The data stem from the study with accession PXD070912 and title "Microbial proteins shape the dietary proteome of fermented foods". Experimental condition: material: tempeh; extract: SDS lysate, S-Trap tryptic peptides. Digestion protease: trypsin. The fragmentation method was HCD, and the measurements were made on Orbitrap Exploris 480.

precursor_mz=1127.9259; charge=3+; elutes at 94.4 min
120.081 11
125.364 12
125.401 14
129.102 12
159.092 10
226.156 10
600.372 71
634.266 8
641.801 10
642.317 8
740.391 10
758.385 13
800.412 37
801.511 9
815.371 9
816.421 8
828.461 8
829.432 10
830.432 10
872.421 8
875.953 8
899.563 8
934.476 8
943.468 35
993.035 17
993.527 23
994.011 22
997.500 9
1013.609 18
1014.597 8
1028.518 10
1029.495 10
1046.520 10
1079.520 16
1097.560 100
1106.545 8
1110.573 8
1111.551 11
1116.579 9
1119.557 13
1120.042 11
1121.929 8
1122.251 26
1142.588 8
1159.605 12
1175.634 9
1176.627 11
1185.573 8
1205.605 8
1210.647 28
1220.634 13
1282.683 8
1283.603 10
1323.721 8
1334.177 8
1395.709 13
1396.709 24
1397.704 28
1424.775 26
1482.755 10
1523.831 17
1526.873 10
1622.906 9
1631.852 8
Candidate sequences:
* FRLPEDANPNQISC[Carbamidomethyl]TLENGVLNVTVPKVEK [90%]
Modified residues: carbamidomethylation on C14; Calculated monoisotopic mass: 3380.7398 Da; Explained intensity: 33%; Cleavages seen: 10 of 29; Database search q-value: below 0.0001
Matched peaks:
120.081 11 immonium F
125.364 12 ?
125.401 14 ?
129.102 12 y1-H2O
159.092 10 ?
226.156 10 ?
600.372 71 y5
634.266 8 ?
641.801 10 b11++
642.317 8 ?
740.391 10 b6-H2O
758.385 13 b6
800.412 37 ?
801.511 9 ?
815.371 9 ?
816.421 8 ?
828.461 8 ?
829.432 10 b7
830.432 10 b7 isotope
872.421 8 b15++
875.953 8 ?
899.563 8 y8
934.476 8 ?
943.468 35 b8
993.035 17 ?
993.527 23 ?
994.011 22 y18++
997.500 9 ?
1013.609 18 y9
1014.597 8 ?
1028.518 10 ?
1029.495 10 ?
1046.520 10 ?
1079.520 16 ?
1097.560 100 ?
1106.545 8 ?
1110.573 8 ?
1111.551 11 ?
1116.579 9 ?
1119.557 13 b20-H2O++
1120.042 11 b20-NH3++
1121.929 8 p-H2O+++
1122.251 26 p-NH3+++
1142.588 8 ?
1159.605 12 ?
1175.634 9 ?
1176.627 11 ?
1185.573 8 ?
1205.605 8 ?
1210.647 28 ?
1220.634 13 ?
1282.683 8 ?
1283.603 10 ?
1323.721 8 ?
1334.177 8 ?
1395.709 13 b12
1396.709 24 ?
1397.704 28 ?
1424.775 26 ?
1482.755 10 b13
1523.831 17 ?
1526.873 10 ?
1622.906 9 ?
1631.852 8 ?